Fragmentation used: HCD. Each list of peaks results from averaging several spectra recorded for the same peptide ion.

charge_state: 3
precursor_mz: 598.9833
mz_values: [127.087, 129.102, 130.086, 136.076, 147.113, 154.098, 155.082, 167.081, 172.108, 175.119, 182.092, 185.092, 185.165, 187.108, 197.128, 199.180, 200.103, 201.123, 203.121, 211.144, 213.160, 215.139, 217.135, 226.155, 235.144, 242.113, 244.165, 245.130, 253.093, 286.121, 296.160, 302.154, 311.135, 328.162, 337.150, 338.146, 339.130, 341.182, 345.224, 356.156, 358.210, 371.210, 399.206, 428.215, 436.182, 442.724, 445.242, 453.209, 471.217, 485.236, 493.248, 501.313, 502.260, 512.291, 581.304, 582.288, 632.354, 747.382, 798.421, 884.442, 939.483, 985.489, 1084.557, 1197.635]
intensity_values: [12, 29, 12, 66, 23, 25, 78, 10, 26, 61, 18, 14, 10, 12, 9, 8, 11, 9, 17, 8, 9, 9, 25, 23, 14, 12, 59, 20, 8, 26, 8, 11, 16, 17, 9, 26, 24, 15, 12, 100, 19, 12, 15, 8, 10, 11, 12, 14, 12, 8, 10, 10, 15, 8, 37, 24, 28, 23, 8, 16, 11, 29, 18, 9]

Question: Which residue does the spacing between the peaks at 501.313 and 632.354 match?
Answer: The residue mass of methionine (M) is 131.040, which matches the gap of 131.041.

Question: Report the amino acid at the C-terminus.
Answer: Arginine, R.

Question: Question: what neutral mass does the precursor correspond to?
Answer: From (m/z − 1.00728) × 3 we get 1793.928 Da.

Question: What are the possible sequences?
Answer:
  QAPGMLLVTHDMGVVAR: 0.99

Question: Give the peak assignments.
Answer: 172.11 (a2+) | 175.12 (y1+) | 182.09 (b2-H2O+) | 200.10 (b2+) | 286.12 (int. PGM) | 302.15 (int. GML) | 337.15 (b4-NH3+) | 345.22 (y3+) | 358.21 (int. MLL) | 399.21 (int. PGML) | 442.72 (y8++) | 453.21 (int. VTHD) | 493.25 (y9++) | 501.31 (y5+) | 512.29 (int. PGMLL) | 632.35 (y6+) | 747.38 (y7+) | 798.42 (y15++) | 884.44 (y8+) | 985.49 (y9+) | 1084.56 (y10+) | 1197.64 (y11+)

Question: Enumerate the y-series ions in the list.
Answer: y1, y3, y5, y6, y7, y8, y9, y10, y11 and y15.

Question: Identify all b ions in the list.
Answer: b2.

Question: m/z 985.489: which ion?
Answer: m/z 985.489 is labelled y9+, which refers to the last 9 residues (THDMGVVAR), charge 1+.

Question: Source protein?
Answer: Nickel import ATP-binding protein NikD (nikD, P33593), residues 190 to 206.